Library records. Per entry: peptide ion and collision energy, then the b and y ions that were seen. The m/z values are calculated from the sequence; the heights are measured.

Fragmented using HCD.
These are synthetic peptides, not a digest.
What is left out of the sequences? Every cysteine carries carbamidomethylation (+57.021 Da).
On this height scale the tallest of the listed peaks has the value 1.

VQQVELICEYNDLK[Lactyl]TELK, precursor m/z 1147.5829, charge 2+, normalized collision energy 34
147.113,0.18 [y1]
228.134,1.00 [b2]
260.197,0.15 [y2]
356.193,0.95 [b3]
455.261,0.26 [b4]
490.287,0.35 [y4]
584.304,0.22 [b5]
598.314,0.12 [y9^2]
690.403,0.36 [y5]
697.388,0.12 [b6]
803.487,0.25 [y6]
918.514,0.14 [y7]
1032.557,0.19 [y8]
1195.620,0.20 [y9]
1324.663,0.09 [y10]

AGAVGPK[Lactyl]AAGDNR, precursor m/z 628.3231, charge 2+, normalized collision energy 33
129.066,0.05 [b2]
175.119,0.08 [y1]
200.103,0.32 [b3]
289.162,0.27 [y2]
299.171,0.04 [b4]
356.193,0.04 [b5]
402.204,0.01 [y7^2]
450.730,0.38 [y8^2]
453.246,0.06 [b6]
461.210,0.10 [y4]
479.241,0.16 [y9^2]
528.775,0.07 [y10^2]
532.247,0.19 [y5]
541.267,0.01 [b12^2]
603.284,0.22 [y6]
653.362,0.08 [b7]
803.401,0.09 [y7]
900.453,0.36 [y8]
957.475,1.00 [y9]
1056.543,0.08 [y10]

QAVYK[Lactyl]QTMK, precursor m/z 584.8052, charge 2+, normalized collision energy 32
147.113,0.58 [y1]
200.103,0.51 [b2]
278.153,0.21 [y2]
299.171,0.28 [b3]
354.191,0.04 [y5^2]
379.201,0.31 [y3]
435.723,0.36 [y6^2]
462.235,0.07 [b4]
507.260,0.40 [y4]
662.351,0.04 [b5]
707.376,0.83 [y5]
870.439,1.00 [y6]
891.457,0.01 [b7]
969.507,0.57 [y7]
1022.498,0.03 [b8]
1040.544,0.10 [y8]

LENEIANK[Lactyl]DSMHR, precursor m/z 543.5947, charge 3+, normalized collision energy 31
175.119,0.87 [y1]
243.134,0.90 [b2]
265.629,0.02 [y4^2]
312.178,0.22 [y2]
323.142,0.03 [y5^2]
357.177,0.46 [b3]
423.200,0.23 [y6^2]
443.218,0.19 [y3]
480.222,0.21 [y7^2]
486.219,0.25 [b4]
515.740,0.09 [y8^2]
530.250,0.61 [y4]
550.267,0.04 [b9^2]
572.282,0.38 [y9^2]
636.804,0.12 [y10^2]
645.277,0.66 [y5]
670.341,0.01 [b6]
693.825,0.16 [y11^2]
758.346,0.20 [y12^2]
959.436,0.50 [y7]
1030.474,1.00 [y8]
1143.557,0.25 [y9]
1272.600,0.03 [y10]